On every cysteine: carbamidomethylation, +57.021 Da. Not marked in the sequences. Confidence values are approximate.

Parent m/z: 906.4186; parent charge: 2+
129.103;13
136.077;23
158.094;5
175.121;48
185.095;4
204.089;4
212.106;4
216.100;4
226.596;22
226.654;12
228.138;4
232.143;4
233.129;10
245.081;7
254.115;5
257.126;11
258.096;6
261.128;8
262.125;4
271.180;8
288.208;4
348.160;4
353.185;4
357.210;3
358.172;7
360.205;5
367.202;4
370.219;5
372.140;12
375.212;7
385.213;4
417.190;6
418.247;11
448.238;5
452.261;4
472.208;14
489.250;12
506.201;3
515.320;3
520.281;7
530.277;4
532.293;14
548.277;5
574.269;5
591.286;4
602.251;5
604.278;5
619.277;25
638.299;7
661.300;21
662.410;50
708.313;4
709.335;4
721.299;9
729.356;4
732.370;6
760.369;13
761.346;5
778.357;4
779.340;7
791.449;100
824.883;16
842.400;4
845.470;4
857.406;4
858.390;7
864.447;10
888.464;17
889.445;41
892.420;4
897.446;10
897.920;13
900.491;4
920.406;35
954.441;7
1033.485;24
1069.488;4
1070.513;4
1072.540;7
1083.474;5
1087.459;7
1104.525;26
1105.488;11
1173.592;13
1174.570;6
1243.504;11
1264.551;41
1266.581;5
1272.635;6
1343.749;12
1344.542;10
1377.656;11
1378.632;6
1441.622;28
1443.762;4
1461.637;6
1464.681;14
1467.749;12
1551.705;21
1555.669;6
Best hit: YPSSLCALCVGDEQGR
Confidence: very high, 99%
Modifications: only the fixed ones
Molecular formula: C74H118N22O27S2
Calculated mass: 1810.7978 Da
Precursor error: +13.7 ppm
Share of listed intensity explained: 36%
Bond coverage: 15 of 15
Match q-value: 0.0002
Taxon: Homo sapiens
Neutral mass: 1810.823 Da
Cleavage: one end was not made by the enzyme
Residues whose order the peaks leave open: none
Ion assignments: 175.121 -> y1, 1264.551 -> y11, 920.406 -> y8, 1104.525 -> y10, 1033.485 -> y9, 136.077 -> imm. Y, 661.300 -> y6, 1551.705 -> y14, 824.883 -> y15^2, 1464.681 -> y13, 760.369 -> y7, 897.920 -> p-NH3^2, 489.250 -> y4, 1377.656 -> y12, 233.129 -> a2, 261.128 -> b2, 520.281 -> a5, 779.340 -> b7, 417.190 -> b4-H2O, 604.278 -> y5, 761.346 -> b7-H2O, 548.277 -> b5, 360.205 -> y3, 158.094 -> y1-NH3, 530.277 -> b5-H2O, 348.160 -> b3, 708.313 -> b6, 232.143 -> y2, 385.213 -> int(PSSL)

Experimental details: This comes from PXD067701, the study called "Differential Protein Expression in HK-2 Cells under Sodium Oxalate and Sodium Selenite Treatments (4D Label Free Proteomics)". The sample was obtained from Homo sapiens. Recorded for this sample: strain: HK-2; material: cells. The protease here was trypsin. Run on Q Exactive, fragmented with HCD.